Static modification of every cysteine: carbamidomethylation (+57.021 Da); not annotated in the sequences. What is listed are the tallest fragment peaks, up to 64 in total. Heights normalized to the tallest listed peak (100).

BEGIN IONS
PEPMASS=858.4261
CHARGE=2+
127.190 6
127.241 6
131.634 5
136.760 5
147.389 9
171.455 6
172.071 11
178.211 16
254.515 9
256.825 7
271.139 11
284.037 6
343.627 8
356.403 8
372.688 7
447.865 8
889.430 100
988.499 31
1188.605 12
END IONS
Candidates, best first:
#1 NGVEGATVVPDGETVGSK (90%)
Elemental formula: C71H118N20O29
Calculated mass: 1714.8374 Da
Precursor error: +0.2 ppm
Bond coverage: 5 of 17
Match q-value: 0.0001
Protein match: U4/U6 small nuclear ribonucleoprotein Prp3-like (LOC113506270, A0A7E5WX90)
Taxon: Trichoplusia ni
Measured neutral mass: 1714.838 Da
Assignments:
- y9+, 889.43
- y10+, 988.50
- y12+, 1188.61
- b2+, 172.07
- b3+, 271.14

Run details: The study's record names Spodoptera frugiperda and Trichoplusia ni. Conditions of this sample: strain: High Five; material: cells; extract: tryptic peptides, high pH reversed-phase prefractionated; method: MaxQuant Andromeda peak list, HCD FTMS. Digested with trypsin. Fragment m/z values are singly charged equivalents where a charge could be assigned, and as recorded otherwise.